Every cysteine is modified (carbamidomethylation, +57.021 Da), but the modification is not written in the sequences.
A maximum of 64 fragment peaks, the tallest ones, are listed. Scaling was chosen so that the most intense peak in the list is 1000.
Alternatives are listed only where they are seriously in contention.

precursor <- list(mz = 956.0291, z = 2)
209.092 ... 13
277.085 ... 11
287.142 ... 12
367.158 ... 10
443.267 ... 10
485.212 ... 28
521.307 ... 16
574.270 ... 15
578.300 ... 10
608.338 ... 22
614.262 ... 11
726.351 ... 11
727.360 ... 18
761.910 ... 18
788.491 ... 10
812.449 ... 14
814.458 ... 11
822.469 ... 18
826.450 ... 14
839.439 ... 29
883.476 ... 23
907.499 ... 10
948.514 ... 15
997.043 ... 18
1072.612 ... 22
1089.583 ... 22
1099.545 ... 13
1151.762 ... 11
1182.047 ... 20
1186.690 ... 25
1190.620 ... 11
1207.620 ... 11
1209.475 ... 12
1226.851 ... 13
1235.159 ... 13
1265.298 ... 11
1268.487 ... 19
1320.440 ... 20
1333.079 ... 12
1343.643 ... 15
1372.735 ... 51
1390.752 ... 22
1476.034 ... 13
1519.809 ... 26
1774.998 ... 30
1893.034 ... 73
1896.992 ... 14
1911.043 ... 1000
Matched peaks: 521.31 (y4), 608.34 (y5 +S), 822.47 (y7 +TL), 1072.61 (y9 +HL), 485.21 (b4), 726.35 (b6 +QL), 839.44 (b7 +L), 1089.58 (b9 +HL), 1190.62 (b10 +T), 1390.75 (b12 +LS), 1372.74 (b12-H2O), 1519.81 (b13-H2O), 1911.04 (p)
Sequence: HFAEQLLHLTLSFLNK
ID confidence: probable
Modifications: none; Chemical formula: C90H139N23O23; Precursor error: +1.2 ppm; Intensity explained: 69%; Cleavages seen: 7 of 15; Source protein: Spatacsin (Spg11, Q3UHA3); Location: 598-613

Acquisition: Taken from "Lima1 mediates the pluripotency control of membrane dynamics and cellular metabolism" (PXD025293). Origin (species): Mus musculus. Proximity-biotinylated lysates (1 mg) digested with LysC/trypsin; biotinylated peptides enriched with anti-biotin antibody beads; C18 Stage tips; nanoElute C18 90 min gradient; timsTOF Pro positive mode PASEF. The sample: treatment: proximity-dependent biotinylation of Lima1 interactors; extract: anti-biotin antibody enrichment of biotinylated peptides. The digest was prepared with trypsin. Instrument | timsTOF Pro. The software merged each recognised isotope cluster into one peak at charge 1.